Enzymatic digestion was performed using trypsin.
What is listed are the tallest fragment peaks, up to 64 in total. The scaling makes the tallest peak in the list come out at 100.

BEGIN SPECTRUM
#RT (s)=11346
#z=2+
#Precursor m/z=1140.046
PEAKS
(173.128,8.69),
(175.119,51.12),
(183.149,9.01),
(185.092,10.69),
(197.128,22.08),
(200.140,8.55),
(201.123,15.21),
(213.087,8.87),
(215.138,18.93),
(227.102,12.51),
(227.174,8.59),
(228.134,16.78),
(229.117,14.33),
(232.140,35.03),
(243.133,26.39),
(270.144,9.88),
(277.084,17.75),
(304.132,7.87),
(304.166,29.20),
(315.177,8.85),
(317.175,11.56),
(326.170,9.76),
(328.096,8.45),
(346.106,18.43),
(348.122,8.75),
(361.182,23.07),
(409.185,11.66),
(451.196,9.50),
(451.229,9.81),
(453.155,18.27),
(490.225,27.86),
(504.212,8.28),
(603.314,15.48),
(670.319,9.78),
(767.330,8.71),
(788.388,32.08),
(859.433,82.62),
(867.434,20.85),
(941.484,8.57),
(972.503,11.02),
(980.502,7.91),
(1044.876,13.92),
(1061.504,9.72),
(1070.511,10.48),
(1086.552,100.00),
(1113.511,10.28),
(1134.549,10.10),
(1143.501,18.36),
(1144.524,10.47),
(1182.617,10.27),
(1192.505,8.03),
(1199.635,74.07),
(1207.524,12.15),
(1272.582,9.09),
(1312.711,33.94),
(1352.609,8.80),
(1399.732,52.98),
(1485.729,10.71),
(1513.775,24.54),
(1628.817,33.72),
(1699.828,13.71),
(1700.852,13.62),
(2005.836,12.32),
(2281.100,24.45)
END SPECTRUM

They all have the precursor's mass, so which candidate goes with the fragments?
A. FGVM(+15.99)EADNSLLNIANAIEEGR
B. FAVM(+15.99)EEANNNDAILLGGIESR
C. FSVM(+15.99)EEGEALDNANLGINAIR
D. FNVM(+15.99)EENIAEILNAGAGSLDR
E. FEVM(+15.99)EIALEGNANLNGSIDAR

A, that is, FGVM(+15.99)EADNSLLNIANAIEEGR. Per candidate, the matched b and y ions number 17 for A, 1 for B, 1 for C, 4 for D and 2 for E.

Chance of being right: 99%
Peaks accounted for: internal SL-CO = 173.128, y1 = 175.119, internal LN-CO = 200.140, internal SL = 201.123, internal IE-CO = 215.138, internal LL = 227.174, internal LN = 228.134, y2 = 232.140, internal IE = 243.133, internal M(+15.99)E = 277.084, internal GVM(+15.99) = 304.132, b3 = 304.166, internal M(+15.99)EA = 348.122, y3 = 361.182, b4 = 451.196, y4 = 490.225, y5 = 603.314, y7 = 788.388, y8 = 859.433, y9 = 972.503, y10 = 1086.552, y11-NH3 = 1182.617, y11 = 1199.635, y12 = 1312.711, y13 = 1399.732, y14 = 1513.775, y15 = 1628.817, y16 = 1699.828